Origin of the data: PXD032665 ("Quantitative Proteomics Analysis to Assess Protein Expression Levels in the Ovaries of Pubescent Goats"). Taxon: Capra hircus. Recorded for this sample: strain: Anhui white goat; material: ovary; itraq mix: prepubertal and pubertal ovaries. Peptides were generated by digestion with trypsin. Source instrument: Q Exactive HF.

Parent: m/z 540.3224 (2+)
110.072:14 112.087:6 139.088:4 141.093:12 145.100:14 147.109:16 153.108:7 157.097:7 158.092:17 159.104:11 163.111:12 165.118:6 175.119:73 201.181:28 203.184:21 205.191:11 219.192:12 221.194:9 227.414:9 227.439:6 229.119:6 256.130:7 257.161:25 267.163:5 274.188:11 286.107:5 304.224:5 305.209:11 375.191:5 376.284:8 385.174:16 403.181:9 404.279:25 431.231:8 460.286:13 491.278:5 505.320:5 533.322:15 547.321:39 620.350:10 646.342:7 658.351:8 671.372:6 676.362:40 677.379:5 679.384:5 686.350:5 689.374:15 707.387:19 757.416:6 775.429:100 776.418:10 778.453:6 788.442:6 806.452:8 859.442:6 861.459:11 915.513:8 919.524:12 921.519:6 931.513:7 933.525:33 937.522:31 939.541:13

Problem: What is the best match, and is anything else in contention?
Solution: (itraq8)-VESSVVR (prob. 99%)

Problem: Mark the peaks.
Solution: 175.12 [y1], 676.36 [y6], 547.32 [y5], 404.28 [b1], 257.16 [y2-NH3], 707.39 [b4], 158.09 [y1-NH3], 533.32 [b2], 689.37 [b4-H2O], 460.29 [y4], 274.19 [y2], 620.35 [b3], 403.18 [internal-ESSV], 658.35 [y6-H2O], 376.28 [a1], 806.45 [b5], 788.44 [b5-H2O], 112.09 [Imm-R-NH3], 505.32 [a2]

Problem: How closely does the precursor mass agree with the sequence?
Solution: +1.2 ppm, based on a calculated m/z of 540.3217.

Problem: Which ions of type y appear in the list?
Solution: y1, y2, y4, y5 and y6.